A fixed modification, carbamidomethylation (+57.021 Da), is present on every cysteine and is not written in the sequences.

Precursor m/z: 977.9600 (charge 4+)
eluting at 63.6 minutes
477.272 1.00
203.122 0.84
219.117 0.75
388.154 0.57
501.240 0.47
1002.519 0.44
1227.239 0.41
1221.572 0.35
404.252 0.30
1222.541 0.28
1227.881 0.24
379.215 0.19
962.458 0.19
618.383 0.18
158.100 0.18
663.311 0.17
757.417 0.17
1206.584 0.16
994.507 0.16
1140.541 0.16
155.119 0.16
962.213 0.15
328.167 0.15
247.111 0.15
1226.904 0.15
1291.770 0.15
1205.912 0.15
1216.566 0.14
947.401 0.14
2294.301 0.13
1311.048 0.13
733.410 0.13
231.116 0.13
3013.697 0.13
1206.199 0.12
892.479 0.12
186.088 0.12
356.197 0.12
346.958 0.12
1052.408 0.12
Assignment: MVDEDQEEEEDKDSILGQIQNLQNM(+15.99)DLDTIKEK
Assignment confidence: 45%
Close rivals: M(+15.99)VDEDQEEEEDKDSILGQIQNLQNMDLDTIKEK (prob. 15%)
Marked peaks, assuming the first: 404.252 is y3, 618.383 is y5, 733.410 is y6, 1002.519 is y17^2, 1226.904 is y31^3, 231.116 is b2, 203.122 is a2, 1227.239 is y31^3 M+1

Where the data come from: Sample source (organism): Homo sapiens. Digestion enzyme: trypsin. The peptide ions were fragmented by HCD.